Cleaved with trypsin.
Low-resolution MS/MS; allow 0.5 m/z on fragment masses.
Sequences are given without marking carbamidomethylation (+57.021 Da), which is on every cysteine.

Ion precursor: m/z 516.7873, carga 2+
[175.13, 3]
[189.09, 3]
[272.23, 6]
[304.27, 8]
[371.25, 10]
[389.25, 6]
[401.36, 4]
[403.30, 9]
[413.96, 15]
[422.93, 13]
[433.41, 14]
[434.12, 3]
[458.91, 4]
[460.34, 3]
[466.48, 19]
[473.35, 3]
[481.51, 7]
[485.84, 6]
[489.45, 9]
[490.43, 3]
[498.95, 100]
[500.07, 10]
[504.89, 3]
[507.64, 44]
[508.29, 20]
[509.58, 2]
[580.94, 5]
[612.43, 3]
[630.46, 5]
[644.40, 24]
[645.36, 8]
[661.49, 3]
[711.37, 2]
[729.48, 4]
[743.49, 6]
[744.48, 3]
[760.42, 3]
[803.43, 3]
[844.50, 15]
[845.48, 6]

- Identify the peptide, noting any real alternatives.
  STTVQLVER
Estimated probability: 99%

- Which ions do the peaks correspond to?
  175.13 = y1, 189.09 = b2, 272.23 = b3-H2O, 304.27 = y2, 371.25 = b4-H2O, 389.25 = b4, 403.30 = y3, 413.96 = y7-H2O++, 422.93 = y7++, 473.35 = y8++, 507.64 = prec-H2O++, 612.43 = b6-H2O, 630.46 = b6, 644.40 = y5, 645.36 = y5 isotope, 711.37 = b7-H2O, 729.48 = b7, 743.49 = y6, 744.48 = y6 isotope, 844.50 = y7, 845.48 = y7 isotope

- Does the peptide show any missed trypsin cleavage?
  None.

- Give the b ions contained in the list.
  b2, b4, b6 and b7.